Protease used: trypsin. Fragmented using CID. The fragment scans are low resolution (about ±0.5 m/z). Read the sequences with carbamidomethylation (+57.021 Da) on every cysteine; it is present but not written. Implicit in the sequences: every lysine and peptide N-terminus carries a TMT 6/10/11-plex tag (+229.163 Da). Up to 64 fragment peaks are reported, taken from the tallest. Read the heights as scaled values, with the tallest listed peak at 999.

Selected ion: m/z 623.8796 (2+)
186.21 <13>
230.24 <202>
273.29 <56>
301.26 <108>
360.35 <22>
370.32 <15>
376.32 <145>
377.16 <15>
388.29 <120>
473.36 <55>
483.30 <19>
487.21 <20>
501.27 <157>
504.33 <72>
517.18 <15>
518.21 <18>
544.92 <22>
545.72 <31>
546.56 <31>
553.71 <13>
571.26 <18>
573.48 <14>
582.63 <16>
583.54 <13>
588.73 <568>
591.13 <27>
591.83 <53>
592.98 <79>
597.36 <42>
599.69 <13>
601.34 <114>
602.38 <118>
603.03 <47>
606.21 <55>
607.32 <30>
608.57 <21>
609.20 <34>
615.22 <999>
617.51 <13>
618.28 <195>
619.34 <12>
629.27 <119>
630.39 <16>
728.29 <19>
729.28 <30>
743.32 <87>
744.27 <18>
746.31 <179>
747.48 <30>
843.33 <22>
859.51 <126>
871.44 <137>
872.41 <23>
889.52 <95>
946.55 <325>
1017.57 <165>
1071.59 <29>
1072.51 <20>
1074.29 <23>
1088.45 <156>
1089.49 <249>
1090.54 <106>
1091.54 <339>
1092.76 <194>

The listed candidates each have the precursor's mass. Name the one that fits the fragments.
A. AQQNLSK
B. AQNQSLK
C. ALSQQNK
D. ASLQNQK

D, peptide ASLQNQK. Matches among the b and y ions: 5 for A, 5 for B, 9 for C and 13 for D.

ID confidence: 99%
Annotated peaks: 615.22 = precursor-H2O++, 946.55 = y6, 618.28 = y3, 746.31 = y4, 501.27 = b3, 376.32 = y1, 871.44 = b6, 859.51 = y5, 388.29 = b2, 629.27 = b4, 601.34 = y3-NH3 or a4, 301.26 = b1, 743.32 = b5, 504.33 = y2, 273.29 = a1, 473.36 = a3, 747.48 = y4 13C, 729.28 = y4-NH3, 872.41 = b6 13C, 360.35 = a2, 487.21 = y2-NH3, 744.27 = b5 13C, 630.39 = b4 13C, 377.16 = y1 13C, 619.34 = y3 13C